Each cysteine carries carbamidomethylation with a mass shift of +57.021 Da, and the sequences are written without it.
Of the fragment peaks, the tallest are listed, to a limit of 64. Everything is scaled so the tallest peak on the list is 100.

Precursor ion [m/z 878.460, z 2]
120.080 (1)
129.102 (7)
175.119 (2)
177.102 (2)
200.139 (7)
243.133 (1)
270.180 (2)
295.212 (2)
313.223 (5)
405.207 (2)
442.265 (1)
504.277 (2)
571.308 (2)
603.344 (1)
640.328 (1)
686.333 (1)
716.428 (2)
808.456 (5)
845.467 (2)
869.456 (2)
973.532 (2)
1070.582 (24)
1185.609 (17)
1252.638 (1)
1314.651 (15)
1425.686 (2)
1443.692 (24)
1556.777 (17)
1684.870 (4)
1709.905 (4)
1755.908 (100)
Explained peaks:
ion	m/z
y1	175.119
b2	200.139
int(IE)	243.133
b3-H2O	295.212
b3	313.223
y3	405.207
b4	442.265
y4	504.277
b5	571.308
y5	603.344
b6	686.333
y6	716.428
y7	845.467
parent-H2O++	869.456
y9	973.532
y10	1070.582
y11	1185.609
b12	1252.638
y12	1314.651
y13-H2O	1425.686
y13	1443.692
y14	1556.777
y15	1684.870
parent	1755.908
Best candidate: AKIEES[Formyl]PGAELVVTER
Certainty: probable
Mods: formylation on S6
Elemental formula: C75H126N20O28
Theoretical neutral mass: 1754.9050 Da
Cleavages seen: 13 of 15
Protein's organism: Mus musculus
Neutral mass: 1754.905 Da
Residues the ladder does not order: G8-A9, T14-E15

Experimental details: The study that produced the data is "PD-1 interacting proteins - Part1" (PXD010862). The sample was prepared from Mus musculus. Sample conditions: material: CD4+ effector T cells; extract: Strep-Tactin affinity purification of PD-1 complexes. Enzyme: trypsin. Which instrument? Orbitrap Fusion Lumos. Fragment peaks have been charge-reduced to 1+ wherever their charge could be determined.